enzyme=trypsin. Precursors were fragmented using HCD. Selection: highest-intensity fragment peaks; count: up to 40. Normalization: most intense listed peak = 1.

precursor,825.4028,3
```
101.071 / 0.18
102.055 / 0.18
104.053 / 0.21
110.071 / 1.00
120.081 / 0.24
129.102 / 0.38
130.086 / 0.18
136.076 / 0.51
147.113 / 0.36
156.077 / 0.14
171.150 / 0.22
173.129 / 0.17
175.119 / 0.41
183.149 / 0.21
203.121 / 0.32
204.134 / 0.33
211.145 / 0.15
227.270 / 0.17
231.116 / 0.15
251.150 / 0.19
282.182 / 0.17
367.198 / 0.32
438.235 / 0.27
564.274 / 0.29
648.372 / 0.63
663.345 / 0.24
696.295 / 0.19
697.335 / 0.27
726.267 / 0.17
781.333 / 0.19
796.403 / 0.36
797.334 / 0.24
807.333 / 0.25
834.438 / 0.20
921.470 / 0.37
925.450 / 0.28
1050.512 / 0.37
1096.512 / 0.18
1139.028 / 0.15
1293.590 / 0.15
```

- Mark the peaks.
  147.11: y1 +K, 204.13: y2 +G, 367.20: y3 +Y, 438.24: y4 +A, 648.37: y6 +PL, 834.44: y8 +GE, 921.47: y9 +S, 1050.51: y10 +E, 231.12: b2 +MV, 697.34: b6, 796.40: b7 +V, 925.45: b8 +E, 1096.51: b10 +GN, 129.10: y1-H2O, 130.09: y1-NH3, 1293.59: b12-H2O, 203.12: a2, 183.15: PL-CO internal, 211.15: PL internal, 251.15: HL internal, 282.18: PLA internal, 101.07: Imm-Q, 102.06: Imm-E, 104.05: Imm-M, 110.07: Imm-H, 136.08: Imm-Y

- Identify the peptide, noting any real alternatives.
  MVESHLVEGNQSLESGEPLAYGK
P(correct): 99%